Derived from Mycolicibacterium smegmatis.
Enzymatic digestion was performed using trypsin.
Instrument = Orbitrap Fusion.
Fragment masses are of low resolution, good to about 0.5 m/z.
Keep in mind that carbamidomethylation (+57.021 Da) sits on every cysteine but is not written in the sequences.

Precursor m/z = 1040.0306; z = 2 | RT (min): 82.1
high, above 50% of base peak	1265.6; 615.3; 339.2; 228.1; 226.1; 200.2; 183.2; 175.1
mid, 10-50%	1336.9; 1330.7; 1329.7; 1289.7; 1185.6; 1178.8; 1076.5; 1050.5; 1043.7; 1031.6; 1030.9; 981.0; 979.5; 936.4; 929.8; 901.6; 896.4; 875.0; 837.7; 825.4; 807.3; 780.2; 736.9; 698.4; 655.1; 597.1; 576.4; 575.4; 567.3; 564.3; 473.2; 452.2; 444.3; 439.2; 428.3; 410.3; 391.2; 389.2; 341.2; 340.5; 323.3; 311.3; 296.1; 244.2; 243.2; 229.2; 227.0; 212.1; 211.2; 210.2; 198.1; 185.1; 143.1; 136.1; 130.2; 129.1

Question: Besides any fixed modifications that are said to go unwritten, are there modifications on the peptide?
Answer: Modified: yes (oxidation on M12).

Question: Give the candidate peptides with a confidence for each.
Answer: QVLPQLASGAAM(+15.99)ASYALSER - very strong

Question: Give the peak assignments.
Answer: {"200.2": "a2", "175.1": "y1", "228.1": "b2", "323.3": "b3-H2O", "341.2": "b3", "211.2": "b2-NH3", "1329.7": "y13", "136.1": "immonium Y", "1030.9": "parent-H2O++", "210.2": "b2-H2O", "1185.6": "y11", "837.7": "b8", "896.4": "y8", "391.2": "y3", "825.4": "y7", "1330.7": "y13 isotope", "575.4": "y5"}

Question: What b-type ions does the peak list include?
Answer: b2, b3 and b8.